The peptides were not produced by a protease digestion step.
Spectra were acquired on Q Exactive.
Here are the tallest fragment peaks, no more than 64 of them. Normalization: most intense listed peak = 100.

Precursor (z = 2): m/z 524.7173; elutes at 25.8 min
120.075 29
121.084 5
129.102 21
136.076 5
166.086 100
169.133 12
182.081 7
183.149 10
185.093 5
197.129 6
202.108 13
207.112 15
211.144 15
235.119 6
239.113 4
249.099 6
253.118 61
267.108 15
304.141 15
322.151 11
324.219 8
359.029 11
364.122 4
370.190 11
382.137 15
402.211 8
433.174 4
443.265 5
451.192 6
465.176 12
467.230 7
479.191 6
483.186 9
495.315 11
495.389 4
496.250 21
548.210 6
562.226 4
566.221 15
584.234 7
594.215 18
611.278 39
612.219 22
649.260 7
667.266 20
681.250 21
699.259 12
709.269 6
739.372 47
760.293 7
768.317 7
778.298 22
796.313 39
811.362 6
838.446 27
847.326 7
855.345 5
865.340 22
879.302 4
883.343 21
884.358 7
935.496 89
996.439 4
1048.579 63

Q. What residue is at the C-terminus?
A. F = phenylalanine.

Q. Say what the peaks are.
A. 166.086 [y1], 253.118 [y2], 185.093 [b2], 322.151 [b3], 451.192 [b4], 566.221 [b5], 667.266 [b6], 796.313 [b7], 883.343 [b8], 709.269 [y6-H2O], 304.141 [b3-H2O], 548.210 [b5-H2O], 649.260 [b6-H2O], 778.298 [b7-H2O], 865.340 [b8-H2O], 433.174 [b8-H2O++], 768.317 [a7], 855.345 [a8], 364.122 [internal HED-H2O], 382.137 [internal HED], 479.191 [internal PHED], 483.186 [internal HEDT]

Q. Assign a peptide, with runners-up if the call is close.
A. SPHEDTESF
Confidence: almost certain